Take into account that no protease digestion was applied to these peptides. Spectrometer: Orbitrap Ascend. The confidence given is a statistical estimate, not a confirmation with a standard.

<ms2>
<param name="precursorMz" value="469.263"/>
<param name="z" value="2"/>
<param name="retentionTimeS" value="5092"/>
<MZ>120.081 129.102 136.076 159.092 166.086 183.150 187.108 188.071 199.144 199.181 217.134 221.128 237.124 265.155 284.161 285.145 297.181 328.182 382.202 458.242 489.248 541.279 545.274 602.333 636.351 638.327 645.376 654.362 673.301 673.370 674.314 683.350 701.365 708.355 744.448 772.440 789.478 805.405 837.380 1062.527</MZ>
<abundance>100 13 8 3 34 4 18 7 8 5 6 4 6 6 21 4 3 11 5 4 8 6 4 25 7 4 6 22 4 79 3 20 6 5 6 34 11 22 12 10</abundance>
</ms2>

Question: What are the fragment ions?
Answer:
- 166.086: y1 +F
- 265.155: y2 +V
- 489.248: b5
- 602.333: b6 +L
- 673.370: b7 +A
- 772.440: b8 +V
- 328.182: b7-H2O 2+
- 645.376: a7
- 744.448: a8
- 120.081: F immonium

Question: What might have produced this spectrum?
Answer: KSAAMLAVF
How sure: secure, 99%

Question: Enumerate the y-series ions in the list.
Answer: y1 and y2.